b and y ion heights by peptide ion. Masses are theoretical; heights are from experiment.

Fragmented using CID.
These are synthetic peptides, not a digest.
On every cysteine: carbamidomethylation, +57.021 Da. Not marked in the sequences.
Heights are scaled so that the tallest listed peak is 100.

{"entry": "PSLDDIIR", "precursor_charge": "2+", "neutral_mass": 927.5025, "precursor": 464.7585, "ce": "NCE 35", "moz": [175.119, 185.092, 288.203, 298.176, 316.174, 372.716, 401.287, 413.203, 416.232, 516.314, 528.230, 631.341, 641.314, 744.425, 754.398, 831.457], "I": [9.0, 30.0, 8.0, 10.0, 2.0, 13.0, 34.0, 27.0, 4.0, 36.0, 30.0, 68.0, 4.0, 100.0, 6.0, 79.0], "label": ["y1", "b2", "y2", "b3", "y5^2+", "y6^2+", "y3", "b4", "y7^2+", "y4", "b5", "y5", "b6", "y6", "b7", "y7"]}

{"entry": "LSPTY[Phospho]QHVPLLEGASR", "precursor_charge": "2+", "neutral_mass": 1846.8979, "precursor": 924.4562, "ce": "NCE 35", "moz": [390.210, 519.252, 632.336, 642.253, 725.348, 745.420, 770.312, 775.872, 793.884, 824.398, 842.473, 867.914, 907.371, 941.541, 1006.439, 1078.600, 1206.659, 1216.576, 1329.660, 1458.703], "I": [7.0, 4.0, 5.0, 2.0, 3.0, 2.0, 2.0, 6.0, 1.0, 37.0, 100.0, 8.0, 11.0, 13.0, 44.0, 12.0, 6.0, 3.0, 2.0, 4.0], "label": ["y4", "y5", "y6", "b5", "y12^2+", "y7", "b6", "y13^2+", "b14^2+", "y14^2+", "y8", "y15^2+", "b7", "y9", "b8", "y10", "y11", "b10", "b11", "b12"]}

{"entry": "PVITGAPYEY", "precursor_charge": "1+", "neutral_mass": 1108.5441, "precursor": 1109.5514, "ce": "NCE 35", "moz": [411.260, 468.282, 474.187, 539.319, 571.240, 636.372, 642.277, 699.298, 799.435, 800.346, 913.430, 928.477, 1012.499], "I": [2.0, 6.0, 2.0, 80.0, 81.0, 4.0, 14.0, 15.0, 20.0, 37.0, 27.0, 100.0, 2.0], "label": ["b4", "b5", "y3", "b6", "y4", "b7", "y5", "y6", "b8", "y7", "y8", "b9", "y9"]}

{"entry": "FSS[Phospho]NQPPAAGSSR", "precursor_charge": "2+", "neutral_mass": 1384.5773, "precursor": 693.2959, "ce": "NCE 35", "moz": [262.151, 349.183, 371.696, 406.204, 477.242, 492.746, 548.279, 576.246, 644.208, 741.260, 742.384, 870.443, 909.350, 980.387, 984.486], "I": [1.0, 2.0, 5.0, 11.0, 9.0, 1.0, 1.0, 1.0, 100.0, 2.0, 72.0, 3.0, 3.0, 2.0, 2.0], "label": ["y2", "y3", "y8^2+", "y4", "y5", "y10^2+", "y6", "y11^2+", "b5", "b6", "y8", "y9", "b8", "b9", "y10"]}

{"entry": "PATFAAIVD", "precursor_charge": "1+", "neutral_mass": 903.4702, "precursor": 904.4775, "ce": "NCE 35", "moz": [417.213, 488.250, 559.287, 635.340, 672.372, 736.388, 771.440], "I": [3.0, 9.0, 50.0, 1.0, 100.0, 2.0, 96.0], "label": ["b4", "b5", "b6", "y6", "b7", "y7", "b8"]}

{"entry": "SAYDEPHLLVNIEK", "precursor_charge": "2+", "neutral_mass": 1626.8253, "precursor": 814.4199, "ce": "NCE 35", "moz": [276.155, 322.140, 389.239, 437.167, 483.293, 503.282, 531.819, 566.209, 596.340, 602.351, 620.304, 653.854, 663.262, 715.435, 735.385, 741.367, 770.904, 800.321, 828.519, 913.405, 965.578, 1026.489, 1062.631, 1125.557, 1191.673, 1239.600, 1306.700, 1352.684, 1469.763, 1481.727], "I": [2.0, 2.0, 2.0, 6.0, 6.0, 19.0, 10.0, 8.0, 5.0, 17.0, 2.0, 11.0, 1.0, 23.0, 30.0, 2.0, 6.0, 7.0, 13.0, 15.0, 8.0, 16.0, 100.0, 24.0, 12.0, 6.0, 8.0, 11.0, 2.0, 11.0], "label": ["y2", "b3", "y3", "b4", "y8^2+", "y4", "y9^2+", "b5", "y10^2+", "y5", "b11^2+", "y11^2+", "b6", "y6", "y12^2+", "b13^2+", "y13^2+", "b7", "y7", "b8", "y8", "b9", "y9", "b10", "y10", "b11", "y11", "b12", "y12", "b13"]}

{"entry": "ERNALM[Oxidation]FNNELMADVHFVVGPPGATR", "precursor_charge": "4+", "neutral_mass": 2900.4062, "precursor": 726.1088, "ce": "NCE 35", "moz": [251.143, 276.167, 286.151, 299.669, 328.180, 347.204, 366.179, 377.714, 400.194, 404.225, 412.900, 427.248, 439.713, 451.242, 471.231, 474.921, 496.735, 500.782, 501.278, 518.601, 553.756, 556.296, 569.312, 584.315, 598.331, 599.310, 618.277, 634.626, 637.324, 655.352, 674.819, 675.339, 676.359, 683.649, 711.878, 716.672, 731.350, 740.340, 749.694, 754.421, 768.702, 773.373, 775.858, 777.398, 811.068, 833.372, 833.940, 834.747, 852.411, 853.489, 872.761, 876.090, 878.419, 882.906, 898.462, 909.772, 924.795, 951.435, 955.483, 992.462, 1000.557, 1012.505, 1024.969, 1074.504, 1086.039, 1106.505, 1124.038, 1152.549, 1159.556, 1235.547, 1236.685, 1249.601, 1278.112, 1313.631], "I": [2.0, 2.0, 3.0, 10.1, 6.1, 2.0, 2.0, 3.0, 2.0, 3.0, 2.0, 6.1, 4.0, 3.0, 3.0, 2.0, 7.1, 6.1, 14.1, 5.1, 8.1, 4.0, 8.1, 16.2, 28.3, 14.1, 59.6, 11.1, 9.1, 37.4, 22.2, 26.3, 29.3, 20.2, 98.0, 67.7, 8.1, 8.1, 15.1, 27.3, 19.2, 6.1, 47.5, 78.8, 9.1, 18.2, 100.0, 46.5, 17.2, 23.2, 8.1, 12.1, 16.2, 14.1, 20.2, 11.1, 12.1, 10.1, 19.2, 5.1, 7.1, 20.2, 11.1, 15.1, 5.1, 3.0, 4.0, 12.1, 1.0, 3.0, 2.0, 2.0, 1.0, 1.0], "label": ["y5^2+", "y2", "b2", "y6^2+", "y7^2+", "y3", "b6^2+", "y8^2+", "b3", "y4", "y12^3+", "y9^2+", "b7^2+", "y13^3+", "b4", "y14^3+", "b8^2+", "y10^2+", "y5", "y15^3+", "b9^2+", "y16^3+", "y11^2+", "b5", "y6", "y17^3+", "b10^2+", "b16^3+", "y18^3+", "y7", "b11^2+", "y19^3+", "y13^2+", "b17^3+", "y14^2+", "b18^3+", "b6", "b12^2+", "b19^3+", "y8", "b20^3+", "y21^3+", "b13^2+", "y15^2+", "y22^3+", "b14^2+", "y16^2+", "y23^3+", "b23^3+", "y9", "y24^3+", "b24^3+", "b7", "b15^2+", "y17^2+", "b25^3+", "y25^3+", "b16^2+", "y18^2+", "b8", "y10", "y19^2+", "b17^2+", "b18^2+", "y20^2+", "b9", "b19^2+", "b20^2+", "y21^2+", "b10", "y12", "b22^2+", "b23^2+", "b24^2+"]}

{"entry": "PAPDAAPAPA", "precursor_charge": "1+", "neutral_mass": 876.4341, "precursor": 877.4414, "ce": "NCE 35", "moz": [355.198, 381.177, 426.235, 452.214, 497.272, 523.251, 620.304, 691.341, 709.352, 780.389, 788.394], "I": [27.0, 12.0, 12.0, 10.0, 4.0, 100.0, 12.0, 81.0, 73.0, 4.0, 5.0], "label": ["y4", "b4", "y5", "b5", "y6", "b6", "b7", "b8", "y8", "y9", "b9"]}

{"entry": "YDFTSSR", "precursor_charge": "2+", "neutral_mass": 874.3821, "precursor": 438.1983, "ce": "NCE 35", "moz": [262.151, 279.098, 299.153, 349.183, 426.166, 450.231, 527.214, 597.299, 712.326], "I": [5.0, 56.0, 2.0, 20.0, 13.0, 27.0, 6.0, 100.0, 10.0], "label": ["y2", "b2", "y5^2+", "y3", "b3", "y4", "b4", "y5", "y6"]}

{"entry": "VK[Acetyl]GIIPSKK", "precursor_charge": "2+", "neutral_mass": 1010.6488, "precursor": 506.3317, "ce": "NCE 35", "moz": [147.113, 270.181, 327.203, 343.234, 440.287, 456.797, 459.293, 553.371, 572.377, 650.424, 685.461, 737.456, 742.482, 865.551, 912.588], "I": [1.0, 32.0, 8.0, 1.0, 18.0, 31.0, 41.0, 18.0, 16.0, 1.0, 7.0, 2.0, 100.0, 5.0, 1.0], "label": ["y1", "b2", "b3", "y6^2+", "b4", "y8^2+", "y4", "b5", "y5", "b6", "y6", "b7", "y7", "b8", "y8"]}

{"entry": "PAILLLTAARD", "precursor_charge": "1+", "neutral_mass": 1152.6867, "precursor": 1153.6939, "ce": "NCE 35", "moz": [395.265, 432.220, 508.349, 533.268, 621.433, 646.352, 722.481, 759.436, 793.518, 864.555, 872.520, 985.604, 1020.656, 1056.641], "I": [11.7, 1.7, 23.3, 3.3, 16.7, 3.3, 6.7, 5.0, 10.0, 10.0, 6.7, 5.0, 100.0, 1.7], "label": ["b4", "y4", "b5", "y5", "b6", "y6", "b7", "y7", "b8", "b9", "y8", "y9", "b10", "y10"]}

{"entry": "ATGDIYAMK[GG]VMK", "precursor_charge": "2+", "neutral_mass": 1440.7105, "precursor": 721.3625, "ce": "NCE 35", "moz": [278.153, 345.140, 377.222, 458.225, 492.754, 533.255, 549.296, 606.809, 619.360, 621.288, 635.320, 648.310, 685.844, 692.325, 750.400, 821.437, 823.365, 984.501, 1065.503, 1097.585, 1164.572, 1212.612, 1269.633, 1295.612], "I": [7.0, 12.0, 12.0, 14.0, 2.0, 1.0, 5.0, 4.0, 26.0, 11.0, 28.0, 2.0, 7.0, 8.0, 35.0, 60.0, 7.0, 100.0, 11.0, 16.0, 9.0, 2.0, 8.0, 15.0], "label": ["y2", "b4", "y3", "b5", "y7^2+", "b9^2+", "y8^2+", "y9^2+", "y4", "b6", "y10^2+", "b11^2+", "y11^2+", "b7", "y5", "y6", "b8", "y7", "b9", "y8", "b10", "y9", "y10", "b11"]}

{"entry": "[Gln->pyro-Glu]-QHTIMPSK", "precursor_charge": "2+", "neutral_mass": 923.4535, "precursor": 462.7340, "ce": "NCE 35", "moz": [147.113, 234.145, 249.098, 331.198, 350.146, 575.322, 594.270, 676.370, 778.355], "I": [4.0, 12.0, 46.0, 100.0, 58.0, 29.0, 40.0, 69.0, 2.0], "label": ["y1", "y2", "b2", "y3", "b3", "y5", "b5", "y6", "b7"]}